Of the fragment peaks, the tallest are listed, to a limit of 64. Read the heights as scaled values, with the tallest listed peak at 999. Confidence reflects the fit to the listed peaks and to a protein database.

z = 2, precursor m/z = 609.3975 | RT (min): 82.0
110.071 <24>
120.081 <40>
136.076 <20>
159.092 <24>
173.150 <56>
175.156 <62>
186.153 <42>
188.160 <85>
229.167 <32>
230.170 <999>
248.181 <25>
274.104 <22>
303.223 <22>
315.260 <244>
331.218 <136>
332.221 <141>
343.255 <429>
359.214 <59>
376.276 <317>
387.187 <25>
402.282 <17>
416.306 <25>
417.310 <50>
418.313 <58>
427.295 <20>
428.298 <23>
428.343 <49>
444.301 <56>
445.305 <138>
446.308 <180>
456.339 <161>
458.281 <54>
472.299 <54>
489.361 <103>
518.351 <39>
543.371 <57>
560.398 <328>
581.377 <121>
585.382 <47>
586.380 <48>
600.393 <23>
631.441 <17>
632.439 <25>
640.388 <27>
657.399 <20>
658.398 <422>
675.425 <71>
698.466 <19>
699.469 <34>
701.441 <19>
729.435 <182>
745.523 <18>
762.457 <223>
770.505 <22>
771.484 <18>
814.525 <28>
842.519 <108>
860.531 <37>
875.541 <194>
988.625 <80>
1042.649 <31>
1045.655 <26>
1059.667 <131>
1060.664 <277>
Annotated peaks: y1 = 376.276, y2 = 489.361, y3 = 560.398, y4 = 675.425, y5 = 762.457, y6 = 875.541, b1 = 343.255, b2 = 456.339, b3 = 543.371, b4 = 658.398, b5 = 729.435, b6 = 842.519, b4-H2O = 640.388, a1 = 315.260, a2 = 428.343, a5 = 701.441, a6 = 814.525, precursor-H2O^2 = 600.393, internal-SDA = 274.104, internal-ISDA = 387.187, tag ion = 230.170
Potential peptides: {"[TMT6plex]-LISDALK[TMT6plex]": "confident, 98%"}
PTMs: a TMT 6/10/11-plex tag on the N-terminus and a TMT 6/10/11-plex tag on K7; Precursor error: +0.6 ppm; Cleavages seen: 6 of 6; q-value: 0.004; Protein: rRNA methyltransferase 3, mitochondrial (MRM3, Q9HC36); Protein's organism: Homo sapiens; Order not shown by the fragments: none

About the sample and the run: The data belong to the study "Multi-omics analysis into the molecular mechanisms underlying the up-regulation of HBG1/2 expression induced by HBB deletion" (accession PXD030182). The sample was taken from Homo sapiens. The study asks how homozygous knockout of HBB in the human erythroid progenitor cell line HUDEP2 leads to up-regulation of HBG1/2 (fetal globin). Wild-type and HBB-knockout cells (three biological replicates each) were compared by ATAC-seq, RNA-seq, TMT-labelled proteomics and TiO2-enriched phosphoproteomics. Conditions of this sample: strain: HUDEP2; material: cells; mixed conditions: wild type and HBB knockout. The protein sample was treated with trypsin for digestion. Mass spectrometer LTQ Orbitrap, fragmentation HCD.